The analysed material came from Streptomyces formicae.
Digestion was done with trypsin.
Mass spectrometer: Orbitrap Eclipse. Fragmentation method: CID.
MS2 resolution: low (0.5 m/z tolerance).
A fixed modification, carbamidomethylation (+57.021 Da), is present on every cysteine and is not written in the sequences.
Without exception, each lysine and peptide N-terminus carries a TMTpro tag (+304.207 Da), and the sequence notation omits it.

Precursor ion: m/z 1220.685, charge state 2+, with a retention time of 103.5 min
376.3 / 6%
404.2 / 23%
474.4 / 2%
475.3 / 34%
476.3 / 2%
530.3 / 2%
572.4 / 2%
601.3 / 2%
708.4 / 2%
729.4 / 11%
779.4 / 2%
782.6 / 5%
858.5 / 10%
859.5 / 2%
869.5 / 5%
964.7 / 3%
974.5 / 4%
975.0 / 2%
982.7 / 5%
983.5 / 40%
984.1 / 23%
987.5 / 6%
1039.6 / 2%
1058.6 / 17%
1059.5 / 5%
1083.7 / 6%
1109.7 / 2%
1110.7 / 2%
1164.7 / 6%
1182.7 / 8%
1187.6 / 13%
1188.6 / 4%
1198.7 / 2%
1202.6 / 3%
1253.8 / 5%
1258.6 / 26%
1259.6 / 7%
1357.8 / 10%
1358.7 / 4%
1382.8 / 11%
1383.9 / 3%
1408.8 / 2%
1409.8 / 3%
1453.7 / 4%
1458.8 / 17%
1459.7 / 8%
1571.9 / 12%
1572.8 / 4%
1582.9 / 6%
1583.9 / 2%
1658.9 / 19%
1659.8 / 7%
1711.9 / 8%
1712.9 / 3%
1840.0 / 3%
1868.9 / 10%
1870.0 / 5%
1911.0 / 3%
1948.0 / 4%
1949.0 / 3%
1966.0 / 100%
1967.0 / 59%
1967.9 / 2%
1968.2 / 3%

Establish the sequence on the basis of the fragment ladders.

The precursor's neutral mass is 2439.355 Da, given m/z 1220.685 and charge 2+.

In the y series, reading runs from the C-terminus and begins at water plus a proton (19.018):
y? 530.3: +511.3 = a stretch that the mass alone does not identify
y? 601.3: +71.0 = A
y? 729.4: +128.1 = a gap, perhaps Q, or A + G
y? 858.5: +129.1 = E
y? 987.5: +129.0 = E
y? 1058.6: +71.1 = A
y? 1187.6: +129.0 = E
y? 1258.6: +71.0 = A
y? 1357.8: +99.2 = V
y? 1458.8: +101.0 = T
y? 1571.9: +113.1 = L/I
y? 1658.9: +87.0 = S
y? 1868.9: +210.0 = a gap, perhaps L/I + P
y? 1966.0: +97.1 = P
Intact peptide (MH+) less the final y ion: 474.4 = a gap, perhaps A + V, or G + L/I, after taking off the terminal +304.21

Series: b; read from: N-terminus; start: a proton (1.007):
b1 404.2: +403.2 = V with the terminal +304.21
b2 475.3: +71.1 = A
b3 572.4: +97.1 = P
b5 782.6: +210.2 = a gap, perhaps L/I + P
b6 869.5: +86.9 = S
b7 982.7: +113.2 = L/I
b8 1083.7: +101.0 = T
b9 1182.7: +99.0 = V
b10 1253.8: +71.1 = A
b11 1382.8: +129.0 = E
b12 1453.7: +70.9 = A
b13 1582.9: +129.2 = E
b14 1711.9: +129.0 = E
b? 1840.0: +128.1 = a gap, perhaps Q, or A + G
b? 1911.0: +71.0 = A
From the last b ion to the whole peptide (MH+, less water): 511.4 = a stretch that the mass alone does not identify

These steps get as far as VAP(210.2 Da)SLTVAEAEE(128.1 Da)A(511.3 Da), leaving the gaps open. Any L could be I.

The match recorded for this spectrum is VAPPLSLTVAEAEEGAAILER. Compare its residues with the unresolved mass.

- PL: calculated 210.137, observed 210.2
- GA: calculated 128.059, observed 128.1
- ILER: calculated 511.312, observed 511.3
Whole peptide: calculated 2439.355 Da, measured 2439.355.

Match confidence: 0.99
Identified fragments: 376.3 (a1), 404.2 (b1), 475.3 (b2), 476.3 (b2 isotope), 530.3 (y4), 572.4 (b3), 601.3 (y5), 729.4 (y7), 782.6 (b5), 858.5 (y8), 859.5 (y8 isotope), 869.5 (b6), 964.7 (b7-H2O), 982.7 (b7), 983.5 (y19++), 987.5 (y9), 1058.6 (y10), 1059.5 (y10 isotope), 1083.7 (b8), 1164.7 (b9-H2O), 1182.7 (b9), 1187.6 (y11), 1188.6 (y11 isotope), 1253.8 (b10), 1258.6 (y12), 1259.6 (y12 isotope), 1357.8 (y13), 1358.7 (y13 isotope), 1382.8 (b11), 1383.9 (b11 isotope), 1453.7 (b12), 1458.8 (y14), 1459.7 (y14 isotope), 1571.9 (y15), 1572.8 (y15 isotope), 1582.9 (b13), 1583.9 (b13 isotope), 1658.9 (y16), 1659.8 (y16 isotope), 1711.9 (b14), 1712.9 (b14 isotope), 1840.0 (b16), 1868.9 (y18), 1870.0 (y18 isotope), 1911.0 (b17), 1948.0 (y19-H2O), 1966.0 (y19), 1967.0 (y19 isotope)